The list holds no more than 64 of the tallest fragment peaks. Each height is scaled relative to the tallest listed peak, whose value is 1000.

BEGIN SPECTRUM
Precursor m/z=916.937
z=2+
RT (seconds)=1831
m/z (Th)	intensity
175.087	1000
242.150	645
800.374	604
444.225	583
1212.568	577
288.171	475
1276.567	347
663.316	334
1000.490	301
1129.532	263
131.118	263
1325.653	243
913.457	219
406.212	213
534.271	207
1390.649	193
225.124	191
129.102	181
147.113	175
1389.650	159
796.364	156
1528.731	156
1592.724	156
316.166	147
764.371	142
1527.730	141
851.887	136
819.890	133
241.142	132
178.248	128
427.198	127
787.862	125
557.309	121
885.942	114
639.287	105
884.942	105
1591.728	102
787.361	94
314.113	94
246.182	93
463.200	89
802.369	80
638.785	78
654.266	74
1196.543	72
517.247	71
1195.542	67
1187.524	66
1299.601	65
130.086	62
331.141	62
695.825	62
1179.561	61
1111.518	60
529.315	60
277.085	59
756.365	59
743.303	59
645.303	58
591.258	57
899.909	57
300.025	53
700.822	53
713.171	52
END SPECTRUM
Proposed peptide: LQW[Oxidation]IM[Oxidation]ESIHEQC[Carbamidomethyl]VK
Conf.: probable
Next best: -
Molecular formula: C79H125N21O25S2 | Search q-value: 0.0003 | Residues the ladder does not order: L1-Q2
Fragment annotation:
- 129.102: y1-H2O
- 130.086: y1-NH3
- 147.113: y1
- 225.124: b2-NH3
- 242.150: b2
- 246.182: y2
- 277.085: int M[Oxidation]E
- 288.171: int W[Oxidation]I-CO
- 316.166: int W[Oxidation]I
- 331.141: int QW[Oxidation]
- 406.212: y3
- 427.198: b3-NH3
- 444.225: b3
- 463.200: int W[Oxidation]IM[Oxidation]
- 517.247: y4-NH3
- 529.315: a4
- 534.271: y4
- 557.309: b4
- 591.258: int QW[Oxidation]IM[Oxidation]
- 638.785: y10 2+
- 639.287: y10 2+ 13C
- 645.303: y5-H2O
- 663.316: y5
- 764.371: y12-CH4SO 2+
- 787.361: y12-H2O 2+
- 787.862: y12-H2O 2+ 13C
- 796.364: y12 2+
- 800.374: y6
- 851.887: y13-NH3 2+
- 884.942: prec-CH4SO 2+
- 913.457: y7
- 1000.490: y8
- 1111.518: y9-H2O
- 1129.532: y9
- 1212.568: y10-CH4SO
- 1276.567: y10
- 1299.601: b10
- 1325.653: y11-CH4SO
- 1389.650: y11
- 1390.649: y11 13C
- 1527.730: y12-CH4SO
- 1528.731: y12-CH4SO 13C
- 1591.728: y12
- 1592.724: y12 13C

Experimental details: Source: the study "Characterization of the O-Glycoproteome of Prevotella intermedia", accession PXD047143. This sample is of Prevotella intermedia ATCC 25611 = DSM 20706 origin. Experimental condition: strain: ATCC 25611. Protein cleavage by trypsin. Mass spectrometer used: Orbitrap Fusion Lumos.